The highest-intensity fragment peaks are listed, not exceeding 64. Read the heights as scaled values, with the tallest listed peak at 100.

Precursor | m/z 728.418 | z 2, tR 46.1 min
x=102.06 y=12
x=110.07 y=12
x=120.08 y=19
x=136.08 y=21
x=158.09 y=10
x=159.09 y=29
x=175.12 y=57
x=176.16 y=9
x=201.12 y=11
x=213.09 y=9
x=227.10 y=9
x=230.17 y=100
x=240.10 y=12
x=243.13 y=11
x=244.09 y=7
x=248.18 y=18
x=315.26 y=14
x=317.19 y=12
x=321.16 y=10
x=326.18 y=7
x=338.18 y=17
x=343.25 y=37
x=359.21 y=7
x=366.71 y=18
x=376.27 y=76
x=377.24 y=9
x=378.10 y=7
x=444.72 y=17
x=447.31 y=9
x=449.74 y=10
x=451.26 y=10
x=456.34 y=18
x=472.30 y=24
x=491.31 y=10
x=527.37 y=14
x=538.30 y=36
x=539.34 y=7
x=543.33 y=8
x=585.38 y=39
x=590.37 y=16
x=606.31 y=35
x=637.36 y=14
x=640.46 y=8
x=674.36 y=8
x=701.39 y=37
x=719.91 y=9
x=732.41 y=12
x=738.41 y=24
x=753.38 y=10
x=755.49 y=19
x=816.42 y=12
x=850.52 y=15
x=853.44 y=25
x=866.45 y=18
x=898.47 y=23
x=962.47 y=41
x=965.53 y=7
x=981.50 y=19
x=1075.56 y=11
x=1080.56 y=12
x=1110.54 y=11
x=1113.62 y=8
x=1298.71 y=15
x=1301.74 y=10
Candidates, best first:
- (+229.16)-FNDFIVDK(+229.16) - secure, 99%
Modified residues: a TMT 6/10/11-plex tag on the N-terminus and a TMT 6/10/11-plex tag on K8 | Elemental formula: C63[13C]8H108N12[15N]2O18 | Bond coverage: 6 of 7 | From protein: 6,7-dimethyl-8-ribityllumazine synthase (ribH, A0ABX6NGA3) | Protein's organism: Oceanidesulfovibrio marinus | Precursor neutral mass: 1454.821 Da | Order not fixed by the main ion series: N2-D3
Peak identities: 120.08 imm. F; 230.17 whole tag; 376.27 y1; 377.24 b1; 491.31 y2; 590.37 y3; 606.31 b3; 719.91 parent-NH3^2; 753.38 b4; 850.52 y5; 866.45 b5; 965.53 b6; 1080.56 b7
Further peaks fit a co-eluting peptide: (+229.16)-LEIM(+15.99)DDLEQDTVSIYR [z=3] - 175.12 y1; 338.18 y2; 451.26 y3; 472.30 b2; 538.30 y4; 585.38 b3; 637.36 y5; 732.41 b4; 738.41 y6; 853.44 y7; 962.47 b6; 981.50 y8; 1075.56 b7; 1110.54 y9

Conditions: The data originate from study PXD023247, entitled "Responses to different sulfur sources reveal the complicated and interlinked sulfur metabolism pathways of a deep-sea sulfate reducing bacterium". Organism(s): Oceanidesulfovibrio marinus. Proteolysis was carried out with trypsin. The peptide ions were fragmented by HCD; the mass spectrometer was Q Exactive Plus.